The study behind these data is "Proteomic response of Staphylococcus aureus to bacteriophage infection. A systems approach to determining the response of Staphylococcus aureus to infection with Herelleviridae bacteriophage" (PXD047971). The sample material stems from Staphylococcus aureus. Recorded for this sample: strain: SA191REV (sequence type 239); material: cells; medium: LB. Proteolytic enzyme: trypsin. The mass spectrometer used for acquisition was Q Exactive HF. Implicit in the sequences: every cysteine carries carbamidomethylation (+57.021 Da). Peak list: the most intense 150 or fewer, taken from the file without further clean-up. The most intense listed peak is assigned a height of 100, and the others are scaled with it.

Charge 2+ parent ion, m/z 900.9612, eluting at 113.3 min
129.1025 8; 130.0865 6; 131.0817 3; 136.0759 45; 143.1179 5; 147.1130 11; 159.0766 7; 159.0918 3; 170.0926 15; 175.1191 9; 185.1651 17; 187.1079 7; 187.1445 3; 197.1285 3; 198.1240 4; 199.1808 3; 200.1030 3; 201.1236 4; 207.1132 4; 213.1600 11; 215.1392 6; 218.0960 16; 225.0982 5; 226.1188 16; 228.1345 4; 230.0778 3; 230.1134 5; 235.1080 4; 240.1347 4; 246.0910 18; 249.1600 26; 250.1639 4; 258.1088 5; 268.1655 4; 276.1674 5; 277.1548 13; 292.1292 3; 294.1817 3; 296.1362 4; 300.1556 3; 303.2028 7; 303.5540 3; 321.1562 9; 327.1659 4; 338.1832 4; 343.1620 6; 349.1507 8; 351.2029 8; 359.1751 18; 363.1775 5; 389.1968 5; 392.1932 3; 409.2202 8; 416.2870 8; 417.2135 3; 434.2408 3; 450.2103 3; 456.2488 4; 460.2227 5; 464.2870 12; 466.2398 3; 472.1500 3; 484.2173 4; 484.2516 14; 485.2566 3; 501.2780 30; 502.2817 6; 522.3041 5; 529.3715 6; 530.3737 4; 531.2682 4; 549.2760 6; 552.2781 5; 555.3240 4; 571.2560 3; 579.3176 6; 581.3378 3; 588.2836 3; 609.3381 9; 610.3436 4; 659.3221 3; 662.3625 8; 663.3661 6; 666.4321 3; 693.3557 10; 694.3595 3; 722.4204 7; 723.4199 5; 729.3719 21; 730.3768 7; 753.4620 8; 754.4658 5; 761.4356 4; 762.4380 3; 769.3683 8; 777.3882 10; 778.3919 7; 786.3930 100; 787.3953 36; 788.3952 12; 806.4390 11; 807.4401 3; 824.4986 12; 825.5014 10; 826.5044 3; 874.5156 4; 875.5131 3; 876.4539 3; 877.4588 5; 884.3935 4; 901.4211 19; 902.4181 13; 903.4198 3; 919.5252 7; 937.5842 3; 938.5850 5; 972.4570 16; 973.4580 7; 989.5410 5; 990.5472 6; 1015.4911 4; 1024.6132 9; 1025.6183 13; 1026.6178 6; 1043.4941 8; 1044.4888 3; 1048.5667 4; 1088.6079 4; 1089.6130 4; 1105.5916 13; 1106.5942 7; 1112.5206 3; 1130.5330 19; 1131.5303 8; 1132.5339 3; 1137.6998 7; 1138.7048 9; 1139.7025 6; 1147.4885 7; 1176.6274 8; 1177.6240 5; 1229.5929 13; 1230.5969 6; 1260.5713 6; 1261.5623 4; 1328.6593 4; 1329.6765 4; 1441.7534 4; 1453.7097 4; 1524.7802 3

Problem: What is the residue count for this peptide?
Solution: Number of residues: 17.

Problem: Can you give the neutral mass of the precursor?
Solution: First m/z − 1.00728, then × 2: 1799.908 Da.

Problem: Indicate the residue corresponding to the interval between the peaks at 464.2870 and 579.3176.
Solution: Here the gap is 115.0306, a match for aspartate (D) with its residue mass of 115.0269.

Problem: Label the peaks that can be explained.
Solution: 147.1130 [y1 +K], 294.1817 [y2 +F], 351.2029 [y3 +G], 464.2870 [y4 +L], 579.3176 [y5 +D], 693.3557 [y6 +N], 806.4390 [y7 +L], 919.5252 [y8 +I], 1048.5667 [y9 +E], 1105.5916 [y10 +G], 1176.6274 [y11 +A], 1524.7802 [y15], 277.1548 [b2 +IY], 129.1025 [y1-H2O], 130.0865 [y1-NH3], 249.1600 [a2], 258.1088 [internal AGE], 292.1292 [internal YAG], 300.1556 [internal GEI], 343.1620 [internal LND], 349.1507 [internal YAGG], 456.2488 [internal ILND], 136.0759 [imm Y], 250.1639 [a2 isotope], 694.3595 [y6 isotope], 807.4401 [y7 isotope], 1106.5942 [y10 isotope], 1177.6240 [y11 isotope]

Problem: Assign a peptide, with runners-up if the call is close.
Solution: IYAGGYAGEILNDLGFK
How sure: secure
Another precursor seems to contribute: NMITGAAQMDGGILVVSAADGPMPQTR/3 at m/z 901.11, with 175.1191 [y1], 246.0910 [b2], 276.1674 [y2], 359.1751 [b3], 460.2227 [b4], 501.2780 [y4], 588.2836 [b6], 659.3221 [b7], 729.3719 [y6], 786.3930 [y7], 901.4211 [y8], 972.4570 [y9], 1043.4941 [y10], 1130.5330 [y11], 1147.4885 [b12], 1229.5929 [y12], 1260.5713 [b13], 1328.6593 [y13], 1441.7534 [y14]